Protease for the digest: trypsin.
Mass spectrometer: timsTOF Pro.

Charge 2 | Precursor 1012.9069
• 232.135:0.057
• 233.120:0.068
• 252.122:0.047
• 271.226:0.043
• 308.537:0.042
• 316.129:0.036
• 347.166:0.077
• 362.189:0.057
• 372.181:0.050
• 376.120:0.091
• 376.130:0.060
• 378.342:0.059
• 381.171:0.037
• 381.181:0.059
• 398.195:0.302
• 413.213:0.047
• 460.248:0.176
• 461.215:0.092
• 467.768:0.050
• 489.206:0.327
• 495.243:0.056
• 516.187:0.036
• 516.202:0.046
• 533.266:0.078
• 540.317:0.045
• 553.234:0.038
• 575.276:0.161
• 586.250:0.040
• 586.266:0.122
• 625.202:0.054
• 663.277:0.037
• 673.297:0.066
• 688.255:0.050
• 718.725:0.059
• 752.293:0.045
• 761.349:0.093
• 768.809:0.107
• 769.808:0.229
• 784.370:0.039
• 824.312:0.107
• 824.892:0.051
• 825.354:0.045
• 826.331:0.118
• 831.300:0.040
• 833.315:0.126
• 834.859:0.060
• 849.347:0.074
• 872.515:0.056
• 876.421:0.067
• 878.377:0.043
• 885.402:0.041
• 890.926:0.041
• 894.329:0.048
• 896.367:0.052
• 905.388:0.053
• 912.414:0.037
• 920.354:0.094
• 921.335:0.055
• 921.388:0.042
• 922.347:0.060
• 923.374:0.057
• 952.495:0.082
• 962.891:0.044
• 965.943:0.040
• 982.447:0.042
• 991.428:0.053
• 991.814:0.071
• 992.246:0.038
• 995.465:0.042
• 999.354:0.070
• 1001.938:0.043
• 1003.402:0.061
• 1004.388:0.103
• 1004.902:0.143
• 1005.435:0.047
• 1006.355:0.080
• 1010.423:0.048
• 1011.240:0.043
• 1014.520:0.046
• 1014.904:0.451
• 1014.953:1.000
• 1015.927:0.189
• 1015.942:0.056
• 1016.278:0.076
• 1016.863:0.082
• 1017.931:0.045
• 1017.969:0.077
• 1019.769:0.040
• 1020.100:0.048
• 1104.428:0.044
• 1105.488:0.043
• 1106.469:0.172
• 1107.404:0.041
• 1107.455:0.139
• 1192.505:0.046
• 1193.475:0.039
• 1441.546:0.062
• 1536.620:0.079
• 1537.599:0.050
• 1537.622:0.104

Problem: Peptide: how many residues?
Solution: 17 amino acid residues.

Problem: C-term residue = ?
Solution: Arginine [R].

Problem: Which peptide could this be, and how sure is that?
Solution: TNC[Carbamidomethyl]LPSC[Carbamidomethyl]SPSC[Carbamidomethyl]WDLDGR - 99%

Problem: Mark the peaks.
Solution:
347.166,y3
460.248,y4
575.276,y5
761.349,y6
921.388,y7
1105.488,y9
553.234,y9^2+
1192.505,y10
1536.620,y13
768.809,y13^2+
825.354,y14^2+
905.388,y15^2+
376.130,b3
489.206,b4
586.266,b5
673.297,b6
833.315,b7
920.354,b8
1104.428,b10
896.367,y15-H2O^2+
461.215,a4
1004.388,p-NH3^2+
1537.622,y13 iso1

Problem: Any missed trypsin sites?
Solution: None present.

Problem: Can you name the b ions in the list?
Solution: b3, b4, b5, b6, b7, b8 and b10.

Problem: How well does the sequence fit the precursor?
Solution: Expected m/z 1012.9166; deviation -9.6 ppm.

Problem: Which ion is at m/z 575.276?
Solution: m/z 575.276 represents y5, namely the last 5 residues (DLDGR), charge 1+.